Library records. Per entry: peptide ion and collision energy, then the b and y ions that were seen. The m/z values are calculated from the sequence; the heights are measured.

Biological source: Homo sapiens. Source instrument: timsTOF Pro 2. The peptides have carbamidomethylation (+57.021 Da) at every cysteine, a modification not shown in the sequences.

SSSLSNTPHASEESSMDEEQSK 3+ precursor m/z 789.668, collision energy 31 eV
262.1034 (100.0) b3
362.2034 (38.2) y3
375.1874 (21.8) b4
433.6816 (49.4) y7^2
462.2195 (38.8) b5
491.2460 (33.5) y4
520.7137 (75.3) y9^2
576.2624 (40.0) b6
620.2886 (27.1) y5
664.2917 (54.1) b13^2
677.3101 (33.5) b7
728.7908 (62.9) y13^2
735.3156 (26.5) y6
797.3203 (41.8) y14^2
845.8467 (60.6) y15^2
866.3560 (48.8) y7
896.3705 (63.5) y16^2
911.4218 (55.3) b9
953.3881 (74.1) y8
953.3920 (49.4) y17^2
996.9080 (40.0) y18^2
1040.4200 (66.5) y9
1053.4501 (87.6) y19^2
1067.4293 (30.6) b20^2
1096.9661 (99.4) y20^2
1140.4821 (50.6) y21^2
1169.4626 (12.4) y10
1456.5745 (22.9) y13

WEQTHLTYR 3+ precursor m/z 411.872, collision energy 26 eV
316.1292 (12.5) b2
338.1823 (15.9) y2
345.1901 (100.0) y5^2
439.2299 (32.7) y3
552.3140 (31.8) y4
689.3729 (18.3) y5
790.4206 (24.8) y6

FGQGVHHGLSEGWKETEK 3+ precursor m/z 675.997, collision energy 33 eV
333.1557 (31.6) b3
377.2031 (27.3) y3
390.1772 (41.0) b4
467.2381 (69.2) b9^2
489.2456 (29.1) b5
503.7456 (67.5) y8^2
632.3144 (36.7) y11^2
634.3406 (20.5) y5
700.8439 (100.0) y12^2
763.3635 (31.6) b7
769.3734 (58.1) y13^2
825.3946 (52.1) b15^2
847.4183 (56.4) y15^2
875.9185 (63.2) b16^2
877.4414 (49.6) y7
911.4476 (75.2) y16^2
939.9583 (73.5) y17^2
940.4398 (7.7) b17^2
1206.5651 (44.4) b12
1263.6216 (20.5) y11
1400.6804 (28.2) y12

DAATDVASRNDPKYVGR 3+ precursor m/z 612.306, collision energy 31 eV
331.2088 (25.8) y3
359.1561 (12.4) b4
360.2136 (50.0) y6^2
494.2722 (57.5) y4
573.2515 (21.0) b6
622.3671 (57.0) y5
631.8336 (79.6) y11^2
681.3679 (48.9) y12^2
719.4199 (43.6) y6
738.8813 (68.8) y13^2
789.4052 (100.0) y14^2
824.9237 (82.8) y15^2
948.4897 (10.2) y8
1104.5908 (26.3) y9
1116.4916 (36.0) b11

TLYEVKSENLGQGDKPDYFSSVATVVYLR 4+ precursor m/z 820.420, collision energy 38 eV
215.1390 (36.2) b2
451.2664 (29.6) y3
507.2449 (64.8) b4
550.3348 (38.3) y4
589.3086 (49.5) b10^2
606.3134 (27.5) b5
617.8193 (42.4) b11^2
649.4032 (70.9) y5
734.4083 (27.5) b6
750.4509 (100.0) y6
821.4404 (10.7) b7
821.4880 (81.1) y7
920.5564 (28.6) y8
950.4829 (30.6) b8
1007.5884 (24.0) y9
1019.4918 (31.1) b18^2
1023.0206 (4.6) y18^2
1051.5312 (41.3) y19^2
1064.5259 (33.2) b9
1093.0260 (35.2) b19^2
1094.6205 (28.1) y10
1136.5420 (19.4) b20^2
1177.6100 (29.6) b10
1180.0581 (31.1) b21^2
1234.6313 (29.6) b11
1315.6346 (22.4) b24^2
1362.6899 (5.1) b12
1552.7767 (11.2) b28^2
1616.8319 (9.7) y14

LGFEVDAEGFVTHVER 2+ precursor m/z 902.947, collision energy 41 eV
304.1616 (44.8) y2
318.1812 (63.2) b3
403.2299 (95.6) y3
447.2238 (76.5) b4
540.2889 (67.6) y4
546.2922 (44.8) b5
641.3365 (64.7) y5
661.3192 (37.5) b6
732.3563 (100.0) b7
740.4050 (100.0) y6
861.3989 (50.7) b8
887.4734 (66.2) y7
918.4203 (41.9) b9
944.4948 (47.8) y8
1065.4888 (39.7) b10
1073.5375 (48.5) y9
1144.5746 (66.9) y10
1164.5571 (36.8) b11
1259.6014 (34.6) y11
1265.6049 (35.3) b12
1358.6699 (7.4) y12